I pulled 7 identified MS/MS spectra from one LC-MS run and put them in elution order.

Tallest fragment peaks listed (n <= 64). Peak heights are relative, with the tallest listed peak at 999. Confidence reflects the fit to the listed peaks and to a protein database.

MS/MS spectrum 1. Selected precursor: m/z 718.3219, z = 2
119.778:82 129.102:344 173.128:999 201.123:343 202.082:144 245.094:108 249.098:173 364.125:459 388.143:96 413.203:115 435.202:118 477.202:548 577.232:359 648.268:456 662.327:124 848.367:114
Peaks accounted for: {"y4+": 477.202, "y6+": 662.327, "y8+": 848.367, "b2+": 201.123, "y4-CH4SO+": 413.203, "a2+": 173.128, "internal NS": 202.082, "internal PM[Oxidation]": 245.094, "internal NSGE": 388.143}
Possible sequences:
1. TVNSGEADGKPM[Oxidation]DV (prob. 0.85)
Elemental formula: C57H94N16O25S
Error: -0.3 ppm
Explained intensity: 57%
From protein: Iron/copper transporter Atx1, putative (AFUA_1G08880, Q4WTL5)
Neutral mass: 1434.629 Da
Stretches of unproven order: T1-V2, N3-E6, A7-D8, G9-K10, P11-V14

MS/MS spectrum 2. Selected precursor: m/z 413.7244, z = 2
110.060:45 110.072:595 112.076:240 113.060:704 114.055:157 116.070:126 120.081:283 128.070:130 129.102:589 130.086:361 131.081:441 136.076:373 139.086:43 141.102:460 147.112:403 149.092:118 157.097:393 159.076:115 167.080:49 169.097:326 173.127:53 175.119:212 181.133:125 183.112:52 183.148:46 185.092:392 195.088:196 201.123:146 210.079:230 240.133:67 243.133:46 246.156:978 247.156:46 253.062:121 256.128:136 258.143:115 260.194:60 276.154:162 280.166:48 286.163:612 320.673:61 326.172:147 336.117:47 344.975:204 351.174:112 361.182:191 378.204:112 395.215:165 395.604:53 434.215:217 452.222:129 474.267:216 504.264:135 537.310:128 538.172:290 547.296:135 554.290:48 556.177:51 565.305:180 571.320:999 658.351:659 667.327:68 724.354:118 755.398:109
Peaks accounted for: {"y1+": 175.119, "y2+": 246.156, "y3+": 361.182, "y4+": 474.267, "y5+": 571.320, "y5++": 286.163, "y6+": 658.351, "y7+": 755.398, "y7++": 378.204, "b2+": 169.097, "b3+": 256.128, "y5-NH3+": 554.290, "y6-H2O++": 320.673, "a2+": 141.102, "internal PLD": 326.172}
Possible sequences:
1. APSPLDAR (prob. 0.99)
Elemental formula: C35H59N11O12
Error: -0.3 ppm
Explained intensity: 37%
From protein: Ribonuclease mitogillin (mitF, P67875)
Neutral mass: 825.434 Da
Cleavage: one end was not made by the enzyme
Stretches of unproven order: none

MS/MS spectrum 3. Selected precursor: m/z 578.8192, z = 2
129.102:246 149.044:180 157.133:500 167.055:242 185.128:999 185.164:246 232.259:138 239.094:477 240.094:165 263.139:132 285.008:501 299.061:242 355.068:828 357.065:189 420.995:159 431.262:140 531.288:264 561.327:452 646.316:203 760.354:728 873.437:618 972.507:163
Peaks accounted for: {"y5+": 531.288, "y6+": 646.316, "y7+": 760.354, "y8+": 873.437, "y9+": 972.507, "b2+": 185.128, "a2+": 157.133}
Possible sequences:
1. ALVINDGGREL (prob. 0.99)
Elemental formula: C49H85N15O17
Error: -0.8 ppm
Explained intensity: 44%
From protein: Woronin body major protein hexA (hexA, Q4WUL0)
Neutral mass: 1155.624 Da
Cleavage: one end was not made by the enzyme
Stretches of unproven order: A1-L2, G7-L11

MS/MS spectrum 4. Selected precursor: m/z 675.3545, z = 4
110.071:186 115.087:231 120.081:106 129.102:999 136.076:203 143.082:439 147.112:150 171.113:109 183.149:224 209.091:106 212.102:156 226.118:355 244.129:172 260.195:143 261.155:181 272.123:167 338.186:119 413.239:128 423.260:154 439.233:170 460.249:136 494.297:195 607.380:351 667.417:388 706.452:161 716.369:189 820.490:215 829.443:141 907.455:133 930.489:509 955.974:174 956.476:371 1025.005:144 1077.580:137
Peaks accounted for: {"y1+": 147.112, "y2+": 261.155, "y4+": 460.249, "y6+": 716.369, "y7+": 829.443, "y8+": 930.489, "y16++": 907.455, "y17++": 955.974, "y1-H2O+": 129.102, "y2-NH3+": 244.129, "a2+": 183.149, "imm(H)": 110.071, "imm(F)": 120.081, "imm(Y)": 136.076, "y17++ M+1": 956.476}
Possible sequences:
1. LPNAGVVHPTFASADKYTLQQAQNK (prob. 0.90)
Elemental formula: C120H188N34O37
Error: +0.5 ppm
Explained intensity: 50%
From protein: Class I hydrophobin B (rodB, E9QT94)
Neutral mass: 2697.389 Da
Cleavage: one end was not made by the enzyme
Stretches of unproven order: L1-H8, T10-Y17, A22-Q23

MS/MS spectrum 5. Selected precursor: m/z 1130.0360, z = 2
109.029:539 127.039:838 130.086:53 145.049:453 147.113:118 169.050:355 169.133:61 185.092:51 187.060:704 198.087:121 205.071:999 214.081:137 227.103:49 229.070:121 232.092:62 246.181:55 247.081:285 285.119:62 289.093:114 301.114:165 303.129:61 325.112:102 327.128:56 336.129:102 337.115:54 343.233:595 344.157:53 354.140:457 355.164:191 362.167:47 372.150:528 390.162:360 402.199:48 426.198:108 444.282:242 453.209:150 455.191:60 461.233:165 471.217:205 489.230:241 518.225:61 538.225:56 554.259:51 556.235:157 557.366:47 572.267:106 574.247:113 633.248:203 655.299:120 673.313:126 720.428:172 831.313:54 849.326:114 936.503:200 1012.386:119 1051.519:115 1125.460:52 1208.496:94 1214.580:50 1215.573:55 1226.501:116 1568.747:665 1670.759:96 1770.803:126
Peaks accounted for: {"y1+": 147.113, "y2+": 246.181, "y3+": 343.233, "y4+": 444.282, "y5+": 557.366, "y6+": 720.428, "y8+": 936.503, "y13+": 1568.747, "b3+": 232.092, "b5+": 390.162, "b6+": 489.230, "y1-NH3+": 130.086, "b3-H2O+": 214.081, "b4-H2O+": 301.114, "b5-H2O+": 372.150, "b6-H2O+": 471.217, "b7-H2O+": 572.267, "b8-H2O+": 673.313, "a5+": 362.167, "a6+": 461.233, "internal SGSA": 303.129, "internal PEQ": 355.164, "internal PEQY": 518.225, "internal PEQYD": 633.248}
Possible sequences:
1. SSGSAVTTPEQYDSEYLTPVK (prob. 0.99)
Elemental formula: C98H151N23O38
Error: -0.7 ppm
Explained intensity: 39%
From protein: Aspergillopepsin-1 (pepA, P41748)
Neutral mass: 2258.057 Da
Cleavage: one end was not made by the enzyme
Stretches of unproven order: S1-G3, S4-A5, P9-D13, S14-E15

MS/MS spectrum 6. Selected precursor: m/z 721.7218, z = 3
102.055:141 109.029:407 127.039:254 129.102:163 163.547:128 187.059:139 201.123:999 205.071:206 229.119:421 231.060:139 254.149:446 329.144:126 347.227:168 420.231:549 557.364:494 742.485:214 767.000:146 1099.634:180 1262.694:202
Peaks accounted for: {"y3+": 347.227, "y5+": 557.364, "y7+": 742.485, "y10+": 1099.634, "y11+": 1262.694, "b2+": 229.119, "y1-H2O+": 129.102, "a2+": 201.123, "imm(E)": 102.055}
Possible sequences:
1. VESSATVVQYELDGKPISLK (prob. 0.90)
Elemental formula: C96H159N23O33
Error: -1.6 ppm
Explained intensity: 54%
From protein: Secreted beta-glucosidase sun1 (sun1, Q4WGL5)
Neutral mass: 2162.144 Da
Cleavage: one end was not made by the enzyme
Stretches of unproven order: V1-E2, S3-Q9, E11-D13, G14-K15, P16-I17, S18-K20

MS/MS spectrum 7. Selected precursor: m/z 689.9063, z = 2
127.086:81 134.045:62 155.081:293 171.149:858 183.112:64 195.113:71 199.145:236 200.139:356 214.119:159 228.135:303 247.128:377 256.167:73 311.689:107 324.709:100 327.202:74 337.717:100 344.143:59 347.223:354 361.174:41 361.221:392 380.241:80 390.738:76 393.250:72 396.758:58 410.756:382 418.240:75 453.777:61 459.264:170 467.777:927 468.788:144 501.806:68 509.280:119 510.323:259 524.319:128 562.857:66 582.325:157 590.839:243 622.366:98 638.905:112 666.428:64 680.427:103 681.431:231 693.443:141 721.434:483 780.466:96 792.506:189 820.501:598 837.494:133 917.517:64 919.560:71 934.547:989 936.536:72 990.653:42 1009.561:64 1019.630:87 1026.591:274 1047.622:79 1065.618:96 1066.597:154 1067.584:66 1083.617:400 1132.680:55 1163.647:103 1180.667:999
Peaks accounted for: {"y1+": 134.045, "y2+": 247.128, "y3+": 361.174, "y9+": 1026.591, "y10+": 1083.617, "y11+": 1180.667, "y11++": 590.839, "b2+": 199.145, "b8+": 820.501, "b8++": 410.756, "b9+": 919.560, "b11+": 1132.680, "y3-NH3+": 344.143, "y9-NH3+": 1009.561, "y10-NH3+": 1066.597, "y11-NH3+": 1163.647, "y11-NH3++": 582.325, "a2+": 171.149, "a8+": 792.506, "internal VNL": 327.202, "internal PGPTR": 509.280, "internal PGPTRL": 622.366, "internal PTRLVV": 666.428}
Possible sequences:
1. VVPGPTRLVVNLD (prob. 0.99)
Elemental formula: C62H107N17O18
Error: +0.0 ppm
Explained intensity: 43%
From protein: Allergen Asp f 4 (AFUA_2G03830, O60024)
Neutral mass: 1377.798 Da
Cleavage: one end was not made by the enzyme
Stretches of unproven order: P5-L8

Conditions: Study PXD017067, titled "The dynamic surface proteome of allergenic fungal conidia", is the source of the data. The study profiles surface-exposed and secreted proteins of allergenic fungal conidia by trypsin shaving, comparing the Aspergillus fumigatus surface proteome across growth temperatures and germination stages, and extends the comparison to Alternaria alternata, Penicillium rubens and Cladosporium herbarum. Enzymatic digestion was performed using trypsin. Instrument used: Q Exactive.